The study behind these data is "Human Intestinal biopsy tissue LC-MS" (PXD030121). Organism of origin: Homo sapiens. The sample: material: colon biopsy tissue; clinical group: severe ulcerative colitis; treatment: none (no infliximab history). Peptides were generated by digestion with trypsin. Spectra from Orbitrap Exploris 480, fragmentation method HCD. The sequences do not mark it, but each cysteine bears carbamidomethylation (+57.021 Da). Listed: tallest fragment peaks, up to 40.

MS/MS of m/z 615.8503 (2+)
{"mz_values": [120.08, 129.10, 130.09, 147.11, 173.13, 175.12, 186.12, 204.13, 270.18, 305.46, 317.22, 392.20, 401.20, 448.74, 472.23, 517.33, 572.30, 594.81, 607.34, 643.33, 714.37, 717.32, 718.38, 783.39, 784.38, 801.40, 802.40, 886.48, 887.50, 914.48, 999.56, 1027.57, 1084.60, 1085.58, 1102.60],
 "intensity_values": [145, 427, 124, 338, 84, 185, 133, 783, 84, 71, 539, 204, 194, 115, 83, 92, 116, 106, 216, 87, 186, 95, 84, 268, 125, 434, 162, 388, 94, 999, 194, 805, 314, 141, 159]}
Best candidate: RLCAAAASILGK
Match confidence: high
Mods: only the fixed ones
Elemental formula: C52H95N17O15S
Calculated monoisotopic mass: 1229.6914 Da
Precursor error: -4.4 ppm
Matched intensity: 80%
Ions assigned: y1 = 147.11, y2 = 204.13, y3 = 317.22, y5 = 517.33, b5 = 572.30, b6 = 643.33, b7 = 714.37, b8 = 801.40, b8²⁺ = 401.20, b9 = 914.48, b10 = 1027.57, b11 = 1084.60, y1-H2O = 129.10, y1-NH3 = 130.09, y2-H2O = 186.12, b8-H2O = 783.39, b8-NH3 = 784.38, b8-H2O²⁺ = 392.20, b9-H2O²⁺ = 448.74, a9 = 886.48, precursor-NH3²⁺ = 607.34